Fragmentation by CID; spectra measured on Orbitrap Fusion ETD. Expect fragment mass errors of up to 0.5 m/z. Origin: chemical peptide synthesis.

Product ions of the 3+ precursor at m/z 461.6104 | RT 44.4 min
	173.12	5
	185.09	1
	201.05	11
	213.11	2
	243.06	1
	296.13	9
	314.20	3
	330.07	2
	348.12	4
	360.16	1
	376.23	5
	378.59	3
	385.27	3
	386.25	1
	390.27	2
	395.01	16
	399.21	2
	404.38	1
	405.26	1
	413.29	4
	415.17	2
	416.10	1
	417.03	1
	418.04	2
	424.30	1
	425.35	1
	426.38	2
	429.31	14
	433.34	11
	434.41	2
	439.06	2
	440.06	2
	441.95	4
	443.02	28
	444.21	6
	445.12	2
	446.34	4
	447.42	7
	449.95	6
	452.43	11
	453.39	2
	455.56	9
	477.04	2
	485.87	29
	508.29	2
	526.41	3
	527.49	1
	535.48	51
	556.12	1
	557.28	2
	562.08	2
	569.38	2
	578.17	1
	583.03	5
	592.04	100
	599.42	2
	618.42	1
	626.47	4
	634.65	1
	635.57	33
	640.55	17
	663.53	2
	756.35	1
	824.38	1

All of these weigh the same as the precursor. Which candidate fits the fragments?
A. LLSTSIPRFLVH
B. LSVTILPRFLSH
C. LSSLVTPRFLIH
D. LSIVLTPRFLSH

Option D: LSIVLTPRFLSH. Tally of matched b and y ions: 7 for A, 7 for B, 4 for C and 13 for D.

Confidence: 99%
Assigned peaks:
mz,ion
173.12,a2
201.05,b2
296.13,b3-H2O
378.59,y6^2+
385.27,a4
395.01,y10^3+
413.29,b4
429.31,y7^2+
455.56,prec-H2O^3+
485.87,y8^2+
508.29,b5-H2O
526.41,b5
527.49,b5 13C
535.48,y9^2+
583.03,y10-H2O^2+
592.04,y10^2+
626.47,y11-H2O^2+
635.57,y11^2+